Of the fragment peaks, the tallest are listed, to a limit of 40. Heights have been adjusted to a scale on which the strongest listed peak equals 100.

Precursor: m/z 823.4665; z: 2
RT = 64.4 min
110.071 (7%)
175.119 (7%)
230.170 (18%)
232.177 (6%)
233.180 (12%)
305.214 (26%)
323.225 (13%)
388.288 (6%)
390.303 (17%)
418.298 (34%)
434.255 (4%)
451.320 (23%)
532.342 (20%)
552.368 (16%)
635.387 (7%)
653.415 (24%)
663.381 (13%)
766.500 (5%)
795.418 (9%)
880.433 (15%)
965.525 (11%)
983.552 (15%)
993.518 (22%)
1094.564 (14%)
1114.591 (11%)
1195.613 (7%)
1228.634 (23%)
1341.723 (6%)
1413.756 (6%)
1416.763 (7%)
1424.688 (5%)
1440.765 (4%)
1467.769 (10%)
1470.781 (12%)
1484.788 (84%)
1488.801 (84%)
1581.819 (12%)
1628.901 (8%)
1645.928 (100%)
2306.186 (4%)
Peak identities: y_1+ (451.320), y_2+ (552.368), y_3+ (653.415), y_4+ (766.500), y_6+ (983.552), y_7+ (1114.591), y_8+ (1228.634), b_1+ (418.298), b_2+ (532.342), b_3+ (663.381), b_5+ (880.433), b_6+ (993.518), b_7+ (1094.564), b_8+ (1195.613), a_1+ (390.303), a_3+ (635.387), a_6+ (965.525), precursor+ (1645.928), whole tag (305.214)
Candidate: (tmtpro)-INMC(cam)GLTTK(tmtpro) - very strong, 99%
Modified residues: a TMTpro tag on the N-terminus, carbamidomethylation on C4 and a TMTpro tag on K9 | Monoisotopic mass: 1644.9188 Da | Mass error: -0.2 ppm | Matched intensity: 55% | Taxon: Rattus norvegicus | Observed mass: 1644.918 Da | Order taken from the database: C4-G5

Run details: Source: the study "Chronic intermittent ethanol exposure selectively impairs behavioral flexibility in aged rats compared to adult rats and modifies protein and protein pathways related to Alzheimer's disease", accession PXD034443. Derived from Rattus norvegicus. Sample details: material: hippocampus; time: aged (70 weeks old at start); tmt mix: ethanol gavage and water gavage rats; fraction: 20. Proteins were digested with trypsin. The instrument used was Q Exactive HF.